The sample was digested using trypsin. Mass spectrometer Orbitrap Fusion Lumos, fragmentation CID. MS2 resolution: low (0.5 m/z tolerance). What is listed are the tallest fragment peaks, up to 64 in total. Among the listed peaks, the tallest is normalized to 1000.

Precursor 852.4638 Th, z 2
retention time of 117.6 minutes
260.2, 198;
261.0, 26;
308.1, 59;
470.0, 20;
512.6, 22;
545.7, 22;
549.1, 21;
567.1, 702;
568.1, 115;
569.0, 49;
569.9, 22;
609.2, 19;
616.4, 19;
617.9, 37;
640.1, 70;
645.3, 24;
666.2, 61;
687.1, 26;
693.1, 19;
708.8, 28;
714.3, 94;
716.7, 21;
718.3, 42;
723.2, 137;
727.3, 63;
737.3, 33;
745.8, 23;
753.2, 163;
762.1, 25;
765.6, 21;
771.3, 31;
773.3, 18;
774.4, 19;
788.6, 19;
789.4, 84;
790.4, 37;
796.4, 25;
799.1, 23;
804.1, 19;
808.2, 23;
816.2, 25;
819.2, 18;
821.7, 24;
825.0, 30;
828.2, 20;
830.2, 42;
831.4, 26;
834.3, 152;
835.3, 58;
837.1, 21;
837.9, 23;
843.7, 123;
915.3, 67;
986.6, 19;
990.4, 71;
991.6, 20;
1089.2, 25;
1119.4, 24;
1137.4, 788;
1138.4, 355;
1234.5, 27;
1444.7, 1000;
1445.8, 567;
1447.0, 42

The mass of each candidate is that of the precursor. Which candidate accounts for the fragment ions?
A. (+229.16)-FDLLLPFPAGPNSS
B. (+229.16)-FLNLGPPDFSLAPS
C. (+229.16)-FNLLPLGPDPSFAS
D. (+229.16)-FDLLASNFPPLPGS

D, namely (+229.16)-FDLLASNFPPLPGS.

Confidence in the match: 99%
Identified fragments: 260.2: y3, 549.1: y6-H2O, 567.1: y6, 568.1: y6 M+1, 714.3: y7, 718.3: b4, 771.3: b5-H2O, 789.4: b5, 790.4: b5 M+1, 915.3: y9, 990.4: b7, 991.6: b7 M+1, 1119.4: b8-H2O, 1137.4: b8, 1138.4: b8 M+1, 1234.5: b9, 1444.7: b11, 1445.8: b11 M+1